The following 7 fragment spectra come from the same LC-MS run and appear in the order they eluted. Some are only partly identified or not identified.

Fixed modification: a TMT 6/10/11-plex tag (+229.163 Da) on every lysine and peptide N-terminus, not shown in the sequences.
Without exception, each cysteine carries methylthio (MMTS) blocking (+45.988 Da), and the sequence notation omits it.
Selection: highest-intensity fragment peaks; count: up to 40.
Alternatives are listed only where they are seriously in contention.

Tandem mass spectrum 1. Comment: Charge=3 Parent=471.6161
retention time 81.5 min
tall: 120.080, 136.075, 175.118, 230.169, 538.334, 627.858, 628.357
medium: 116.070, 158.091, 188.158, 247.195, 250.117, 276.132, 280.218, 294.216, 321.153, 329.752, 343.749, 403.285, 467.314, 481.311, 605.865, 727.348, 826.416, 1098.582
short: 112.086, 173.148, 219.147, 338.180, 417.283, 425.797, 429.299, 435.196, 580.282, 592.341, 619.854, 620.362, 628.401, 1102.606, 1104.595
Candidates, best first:
#1 KVFQNYR | 0.99
Protein: Annexin A1 (Anxa1, P07150)
Ions assigned:
- 112.086: imm R-NH3
- 120.080: imm F
- 136.075: imm Y
- 158.091: y1-NH3
- 175.118: y1
- 230.169: cleaved tag
- 276.132: int FQ
- 294.216: b1++
- 321.153: y2-NH3
- 338.180: y2
- 343.749: b2++
- 417.283: b3++
- 435.196: y3-NH3
- 481.311: b4++
- 538.334: b5++
- 580.282: y4
- 727.348: y5
- 826.416: y6

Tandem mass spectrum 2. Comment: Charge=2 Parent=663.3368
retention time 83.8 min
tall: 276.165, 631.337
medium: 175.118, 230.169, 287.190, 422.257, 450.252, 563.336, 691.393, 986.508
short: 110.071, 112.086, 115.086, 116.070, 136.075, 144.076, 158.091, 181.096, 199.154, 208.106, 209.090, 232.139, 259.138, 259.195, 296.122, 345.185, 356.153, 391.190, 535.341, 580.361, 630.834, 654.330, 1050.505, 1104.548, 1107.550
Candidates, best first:
#1 GYLQPM(+15.99)DTR | 0.99
Ions assigned:
- 112.086: imm R-NH3
- 136.075: imm Y
- 158.091: y1-NH3
- 175.118: y1
- 230.169: cleaved tag
- 259.138: y2-NH3
- 259.195: a1
- 276.165: y2
- 287.190: b1
- 391.190: y3
- 422.257: a2
- 450.252: b2
- 535.341: a3
- 563.336: b3
- 631.337: precursor-CH4SO++
- 654.330: precursor-H2O++
- 691.393: b4
- 986.508: b7-CH4SO
- 1050.505: b7

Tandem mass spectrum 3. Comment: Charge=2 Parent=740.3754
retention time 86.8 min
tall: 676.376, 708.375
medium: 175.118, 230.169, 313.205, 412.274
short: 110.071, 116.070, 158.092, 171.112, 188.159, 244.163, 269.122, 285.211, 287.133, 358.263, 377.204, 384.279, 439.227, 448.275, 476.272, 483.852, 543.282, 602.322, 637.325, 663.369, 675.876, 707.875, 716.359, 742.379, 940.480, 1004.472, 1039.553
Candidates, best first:
#1 M(+15.99)VPTGM(+15.99)GAGLER | 0.90
Protein: Heterogeneous nuclear ribonucleoprotein M (Hnrnpm, Q62826)
Ions assigned:
- 158.092: y1-NH3
- 175.118: y1
- 230.169: cleaved tag
- 287.133: y2-NH3
- 377.204: b1
- 412.274: b2-CH4SO
- 448.275: a2
- 476.272: b2
- 602.322: y6
- 708.375: precursor-CH4SO++
- 742.379: y8-CH4SO
- 940.480: y10-CH4SO
- 1004.472: y10
- 1039.553: y11-CH4SO

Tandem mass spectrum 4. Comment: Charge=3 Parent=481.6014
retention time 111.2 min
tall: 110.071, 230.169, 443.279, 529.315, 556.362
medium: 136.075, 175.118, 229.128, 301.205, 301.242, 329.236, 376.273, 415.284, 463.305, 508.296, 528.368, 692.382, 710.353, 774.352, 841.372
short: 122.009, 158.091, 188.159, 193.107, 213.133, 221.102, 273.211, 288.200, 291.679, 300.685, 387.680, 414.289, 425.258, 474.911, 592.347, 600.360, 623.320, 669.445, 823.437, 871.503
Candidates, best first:
#1 VNILSDM(+15.99)HLR | 0.99
Ions assigned:
- 110.071: imm H
- 158.091: y1-NH3
- 175.118: y1
- 213.133: y3++
- 230.169: cleaved tag
- 288.200: y2
- 301.242: a1
- 329.236: b1
- 387.680: y6++
- 415.284: a2
- 425.258: y3
- 443.279: b2
- 508.296: y4-CH4SO
- 528.368: a3
- 556.362: b3
- 623.320: y5-CH4SO
- 669.445: b4
- 710.353: y6-CH4SO
- 774.352: y6
- 823.437: y7-CH4SO
- 871.503: b6

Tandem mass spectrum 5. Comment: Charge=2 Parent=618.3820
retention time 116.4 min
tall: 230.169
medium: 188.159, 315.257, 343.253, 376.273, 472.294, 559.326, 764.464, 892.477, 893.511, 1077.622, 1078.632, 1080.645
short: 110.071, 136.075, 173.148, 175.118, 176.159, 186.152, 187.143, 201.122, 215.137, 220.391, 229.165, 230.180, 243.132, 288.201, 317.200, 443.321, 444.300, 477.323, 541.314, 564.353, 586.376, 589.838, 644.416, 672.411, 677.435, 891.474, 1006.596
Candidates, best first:
#1 LESLSTK | 0.99
Ions assigned:
- 230.169: cleaved tag
- 315.257: a1
- 343.253: b1
- 376.273: y1
- 444.300: a2
- 472.294: b2
- 477.323: y2
- 541.314: b3-H2O
- 559.326: b3
- 564.353: y3
- 644.416: a4
- 672.411: b4
- 677.435: y4
- 764.464: y5
- 893.511: y6

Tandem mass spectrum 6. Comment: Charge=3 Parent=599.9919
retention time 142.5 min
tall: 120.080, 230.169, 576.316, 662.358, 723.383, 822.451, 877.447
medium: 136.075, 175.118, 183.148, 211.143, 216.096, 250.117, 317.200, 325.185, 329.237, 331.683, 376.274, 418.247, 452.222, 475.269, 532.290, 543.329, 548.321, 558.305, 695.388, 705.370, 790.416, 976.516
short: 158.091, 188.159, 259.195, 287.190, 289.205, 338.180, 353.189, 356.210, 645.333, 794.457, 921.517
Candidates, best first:
#1 STGTFVVSQPLNYR | 0.99
Ions assigned:
- 120.080: imm F
- 136.075: imm Y
- 158.091: y1-NH3
- 175.118: y1
- 183.148: int PL-CO
- 211.143: int PL
- 216.096: int SQ
- 230.169: cleaved tag
- 289.205: a1
- 317.200: b1
- 325.185: int PLN
- 331.683: y5++
- 338.180: y2
- 418.247: b2
- 452.222: y3
- 475.269: b3
- 548.321: a4
- 558.305: b4-H2O
- 576.316: b4
- 645.333: y5-NH3
- 662.358: y5
- 695.388: a5
- 705.370: b5-H2O
- 723.383: b5
- 790.416: y6
- 794.457: a6
- 822.451: b6
- 877.447: y7
- 921.517: b7
- 976.516: y8

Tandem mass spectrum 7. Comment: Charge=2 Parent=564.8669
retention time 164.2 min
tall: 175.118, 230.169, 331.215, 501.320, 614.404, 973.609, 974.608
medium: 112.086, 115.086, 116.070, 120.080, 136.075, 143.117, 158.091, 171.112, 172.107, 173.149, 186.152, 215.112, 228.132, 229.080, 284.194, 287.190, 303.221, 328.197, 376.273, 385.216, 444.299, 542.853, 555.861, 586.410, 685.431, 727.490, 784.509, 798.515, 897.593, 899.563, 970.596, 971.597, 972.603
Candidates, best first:
#1 TLGILGLGR | 0.50
#2 TLGIIGLGR | 0.50
Ions assigned for the first candidate:
- 112.086: imm R-NH3
- 143.117: int LG-CO
- 158.091: y1-NH3
- 171.112: int LG
- 175.118: y1
- 215.112: y2-NH3
- 228.132: int GLG
- 230.169: cleaved tag
- 284.194: int LGI
- 303.221: a1
- 328.197: y3-NH3
- 331.215: b1
- 385.216: y4-NH3
- 444.299: b2
- 501.320: b3
- 555.861: precursor-H2O++
- 586.410: a4
- 614.404: b4
- 685.431: y7
- 727.490: b5
- 784.509: b6
- 798.515: y8
- 897.593: b7

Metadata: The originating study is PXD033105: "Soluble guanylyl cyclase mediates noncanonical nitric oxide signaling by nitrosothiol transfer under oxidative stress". The study covers Mus musculus and Rattus norvegicus. The enzyme used for digestion was trypsin. The spectra were recorded on Q Exactive HF.